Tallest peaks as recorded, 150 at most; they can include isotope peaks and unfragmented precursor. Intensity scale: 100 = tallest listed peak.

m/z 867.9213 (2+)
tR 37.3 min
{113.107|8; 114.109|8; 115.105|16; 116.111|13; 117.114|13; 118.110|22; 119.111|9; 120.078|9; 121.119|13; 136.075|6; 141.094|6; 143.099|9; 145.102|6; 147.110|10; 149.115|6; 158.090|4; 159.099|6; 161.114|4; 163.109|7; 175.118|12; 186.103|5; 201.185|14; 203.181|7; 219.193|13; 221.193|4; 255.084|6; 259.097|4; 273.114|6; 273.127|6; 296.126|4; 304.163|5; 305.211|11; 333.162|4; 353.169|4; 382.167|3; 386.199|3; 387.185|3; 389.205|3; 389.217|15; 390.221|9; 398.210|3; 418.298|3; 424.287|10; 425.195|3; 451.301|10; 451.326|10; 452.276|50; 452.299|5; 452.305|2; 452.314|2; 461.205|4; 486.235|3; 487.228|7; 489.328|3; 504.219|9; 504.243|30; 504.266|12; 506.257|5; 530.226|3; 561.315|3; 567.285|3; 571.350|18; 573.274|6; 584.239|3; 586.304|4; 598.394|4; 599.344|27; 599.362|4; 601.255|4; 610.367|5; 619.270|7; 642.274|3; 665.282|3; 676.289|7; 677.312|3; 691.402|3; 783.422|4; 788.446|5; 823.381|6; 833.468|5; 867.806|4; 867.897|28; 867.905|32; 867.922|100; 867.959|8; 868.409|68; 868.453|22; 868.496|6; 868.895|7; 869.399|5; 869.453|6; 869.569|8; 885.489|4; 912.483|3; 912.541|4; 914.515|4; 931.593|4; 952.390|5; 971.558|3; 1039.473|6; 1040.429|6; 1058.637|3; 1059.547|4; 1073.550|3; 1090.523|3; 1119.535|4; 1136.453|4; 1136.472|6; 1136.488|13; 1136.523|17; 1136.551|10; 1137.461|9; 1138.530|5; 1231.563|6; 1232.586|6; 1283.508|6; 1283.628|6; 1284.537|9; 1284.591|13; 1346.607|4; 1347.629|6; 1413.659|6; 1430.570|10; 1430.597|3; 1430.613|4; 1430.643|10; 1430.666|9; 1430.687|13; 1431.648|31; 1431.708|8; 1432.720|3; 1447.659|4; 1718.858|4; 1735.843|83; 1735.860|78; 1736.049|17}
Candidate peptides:
1. [iTRAQ8plex]-FFPSEFGN[Deamidated]DVDR: 99%
Chemical formula: C72[13C]7H111N18[15N]O25; Calculated mass: 1733.8204 Da; Intensity explained: 33%; Cleavages seen: 9 of 11; Precursor neutral mass: 1733.828 Da; Residues whose order the peaks leave open: P3-S4, V10-D11
Ion assignments:
reporter 113.107
reporter 114.109
reporter 115.105
reporter 116.111
reporter 117.114
reporter 118.110
reporter 119.111
reporter 121.119
y1-NH3 158.090
y1 175.118
y2-NH3 273.114
tag ion 305.211
y3 389.217
a1 424.287
b1 452.276
int FPSE 461.205
y4-H2O 486.235
y4 504.243
a2 571.350
b2 599.344
y5-H2O 601.255
y5 619.270
y11²⁺ 642.274
y6 676.289
b4 783.422
prec²⁺ 867.922
b5 912.483
y8 952.390
b6 1059.547
y10 1136.488
b9 1346.607

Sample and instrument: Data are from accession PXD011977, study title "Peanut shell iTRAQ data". The sample was taken from Arachis hypogaea. Recorded for this sample: run type: fraction series; material: shell; extract: high-pH reversed-phase peptide fraction; itraq channels: mixed treatment conditions. Proteolysis was carried out with trypsin. Data were collected on TripleTOF 5600.